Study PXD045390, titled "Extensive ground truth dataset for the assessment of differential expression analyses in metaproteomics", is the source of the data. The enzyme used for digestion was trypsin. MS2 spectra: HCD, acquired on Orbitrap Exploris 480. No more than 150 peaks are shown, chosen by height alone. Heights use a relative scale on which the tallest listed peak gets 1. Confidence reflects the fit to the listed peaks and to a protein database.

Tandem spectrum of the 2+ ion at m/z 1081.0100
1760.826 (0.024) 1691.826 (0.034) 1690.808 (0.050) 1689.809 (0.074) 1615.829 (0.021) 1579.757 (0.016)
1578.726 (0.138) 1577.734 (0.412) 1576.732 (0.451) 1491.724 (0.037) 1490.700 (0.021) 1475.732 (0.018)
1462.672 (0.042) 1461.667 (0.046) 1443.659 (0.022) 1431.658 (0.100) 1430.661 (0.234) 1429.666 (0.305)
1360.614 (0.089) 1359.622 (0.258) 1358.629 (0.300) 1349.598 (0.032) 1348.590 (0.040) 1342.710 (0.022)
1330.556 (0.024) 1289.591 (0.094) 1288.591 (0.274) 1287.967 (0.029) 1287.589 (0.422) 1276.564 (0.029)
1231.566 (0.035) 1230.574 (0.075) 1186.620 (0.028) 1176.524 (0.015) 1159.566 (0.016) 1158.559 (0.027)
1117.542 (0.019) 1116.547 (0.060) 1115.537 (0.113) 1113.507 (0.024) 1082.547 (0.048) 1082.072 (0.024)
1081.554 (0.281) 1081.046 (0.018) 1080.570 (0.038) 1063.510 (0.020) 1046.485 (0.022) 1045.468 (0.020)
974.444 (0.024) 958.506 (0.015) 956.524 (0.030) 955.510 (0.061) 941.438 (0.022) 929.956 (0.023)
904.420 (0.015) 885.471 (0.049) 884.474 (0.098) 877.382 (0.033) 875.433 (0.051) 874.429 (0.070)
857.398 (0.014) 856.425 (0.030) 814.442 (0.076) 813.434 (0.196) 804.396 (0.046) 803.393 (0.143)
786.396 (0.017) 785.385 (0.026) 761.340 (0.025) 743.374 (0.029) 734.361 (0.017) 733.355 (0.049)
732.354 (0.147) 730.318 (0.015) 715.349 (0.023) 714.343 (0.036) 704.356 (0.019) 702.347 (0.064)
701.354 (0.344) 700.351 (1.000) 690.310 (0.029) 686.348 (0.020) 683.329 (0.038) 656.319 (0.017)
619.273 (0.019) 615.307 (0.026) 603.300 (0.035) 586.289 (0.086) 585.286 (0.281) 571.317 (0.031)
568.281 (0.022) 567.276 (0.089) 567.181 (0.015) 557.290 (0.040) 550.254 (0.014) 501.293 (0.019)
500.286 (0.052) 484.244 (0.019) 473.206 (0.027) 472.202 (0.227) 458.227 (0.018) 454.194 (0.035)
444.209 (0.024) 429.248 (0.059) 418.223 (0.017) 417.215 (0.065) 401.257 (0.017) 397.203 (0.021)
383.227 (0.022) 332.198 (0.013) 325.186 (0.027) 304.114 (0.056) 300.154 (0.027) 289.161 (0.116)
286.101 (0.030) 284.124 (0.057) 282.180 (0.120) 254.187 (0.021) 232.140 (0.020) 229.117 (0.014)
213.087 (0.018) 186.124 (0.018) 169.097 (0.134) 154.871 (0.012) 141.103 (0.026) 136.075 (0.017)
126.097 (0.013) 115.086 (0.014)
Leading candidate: TSDPAIFAAGDC[+57.0215]AALPWQGGR (secure)
Mods: carbamidomethylation on C12
Intensity explained: 83%
Bond coverage: 16 of 20
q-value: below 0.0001
Neutral mass: 2160.005 Da
Assignments:
| m/z | ion |
|---|---|
| 141.103 | internal-PA-28 |
| 169.097 | internal-PA |
| 213.087 | internal-DP |
| 232.140 | y2 |
| 282.180 | internal-PAI |
| 284.124 | internal-DPA |
| 286.101 | b3-18 |
| 289.161 | y3 |
| 304.114 | b3 |
| 332.198 | internal-AIF |
| 417.215 | y4 |
| 429.248 | internal-PAIF |
| 444.209 | a5 |
| 454.194 | b5-18 |
| 472.202 | b5 |
| 473.206 | b5 isotope |
| 500.286 | internal-PAIFA |
| 501.293 | internal-PAIFA isotope |
| 557.290 | a6 |
| 567.276 | b6-18 |
| 568.281 | b6-18 isotope |
| 585.286 | b6 |
| 586.289 | b6 isotope |
| 603.300 | y5 |
| 683.329 | y6-17 |
| 700.351 | y6 |
| 701.354 | y6 isotope |
| 704.356 | a7 |
| 714.343 | b7-18 |
| 715.349 | b7-18 isotope |
| 732.354 | b7 |
| 733.355 | b7 isotope |
| 734.361 | b7 2nd isotope |
| 785.385 | b8-18 |
| 803.393 | b8 |
| 804.396 | b8 isotope |
| 813.434 | y7 |
| 814.442 | y7 isotope |
| 856.425 | b9-18 |
| 874.429 | b9 |
| 875.433 | b9 isotope |
| 884.474 | y8 |
| 885.471 | y8 isotope |
| 955.510 | y9 |
| 1046.485 | b11 |
| 1115.537 | y10 |
| 1116.547 | y10 isotope |
| 1117.542 | y10 2nd isotope |
| 1230.574 | y11 |
| 1231.566 | y11 isotope |
| 1287.589 | y12 |
| 1288.591 | y12 isotope |
| 1289.591 | y12 2nd isotope |
| 1330.556 | b14-18 |
| 1348.590 | b14 |
| 1349.598 | b14 isotope |
| 1358.629 | y13 |
| 1359.622 | y13 isotope |
| 1360.614 | y13 2nd isotope |
| 1429.666 | y14 |
| 1430.661 | y14 isotope |
| 1431.658 | y14 2nd isotope |
| 1443.659 | b15-18 |
| 1461.667 | b15 |
| 1462.672 | b15 isotope |
| 1576.732 | y15 |
| 1577.734 | y15 isotope |
| 1578.726 | y15 2nd isotope |
| 1689.809 | y16 |
| 1690.808 | y16 isotope |